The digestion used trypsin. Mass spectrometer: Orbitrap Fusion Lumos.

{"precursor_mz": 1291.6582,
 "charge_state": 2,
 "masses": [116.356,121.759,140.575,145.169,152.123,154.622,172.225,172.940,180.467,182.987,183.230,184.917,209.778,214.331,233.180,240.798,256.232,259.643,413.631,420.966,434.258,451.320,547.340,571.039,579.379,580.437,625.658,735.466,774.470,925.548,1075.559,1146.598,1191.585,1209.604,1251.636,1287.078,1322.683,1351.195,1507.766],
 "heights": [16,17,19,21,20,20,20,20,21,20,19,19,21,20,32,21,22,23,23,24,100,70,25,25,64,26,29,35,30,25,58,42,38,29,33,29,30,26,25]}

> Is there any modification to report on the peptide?
Yes; a TMTpro tag on the N-terminus and a TMTpro tag on K19.

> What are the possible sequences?
(+304.21)-ELGGLGEDANAEEEEGVQK(+304.21)
Confidence: firm, 99%

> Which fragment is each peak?
434.258: b1+
451.320: y1+
547.340: b2+
579.379: y2+
735.466: y4+
774.470: b5+
1075.559: b8+
1146.598: b9+
1251.636: y8+
1322.683: y9+
1507.766: y11+

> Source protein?
Protein canopy homolog 3 (Cnpy3, Q9DAU1), residues 246 to 264.

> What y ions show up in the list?
y1, y2, y4, y8, y9 and y11.